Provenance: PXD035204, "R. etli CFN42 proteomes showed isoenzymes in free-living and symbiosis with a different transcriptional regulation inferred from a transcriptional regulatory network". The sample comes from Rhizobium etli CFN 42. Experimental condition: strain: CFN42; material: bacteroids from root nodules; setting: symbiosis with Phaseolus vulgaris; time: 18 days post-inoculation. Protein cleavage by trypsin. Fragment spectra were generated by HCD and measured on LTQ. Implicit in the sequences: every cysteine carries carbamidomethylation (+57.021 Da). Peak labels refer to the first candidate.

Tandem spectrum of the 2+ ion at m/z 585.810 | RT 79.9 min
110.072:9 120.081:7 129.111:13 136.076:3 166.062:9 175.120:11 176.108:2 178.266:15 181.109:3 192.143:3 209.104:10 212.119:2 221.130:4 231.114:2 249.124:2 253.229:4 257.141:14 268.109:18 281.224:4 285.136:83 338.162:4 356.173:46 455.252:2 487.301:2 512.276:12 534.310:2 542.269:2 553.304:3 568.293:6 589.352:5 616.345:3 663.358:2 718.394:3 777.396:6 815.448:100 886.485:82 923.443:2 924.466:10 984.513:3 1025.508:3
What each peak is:
  110.072 immonium H
  120.081 immonium F
  175.120 y1
  181.109 int HA-28
  209.104 int HA
  257.141 a2
  285.136 b2
  338.162 b3-18
  356.173 b3
  512.276 y9(2+)
  542.269 int PEAIM
  589.352 y5
  718.394 y6
  815.448 y7
  886.485 y8
Likeliest peptide: FHAPEAIMVR [99%]
Chemical formula: C53H83N15O13S | Calculated mass: 1169.6015 Da | Share of listed intensity explained: 76% | Backbone bonds with an ion: 6 of 9 | Organism: Rhizobium etli | Observed mass: 1169.605 Da | Stretches of unproven order: A6-V9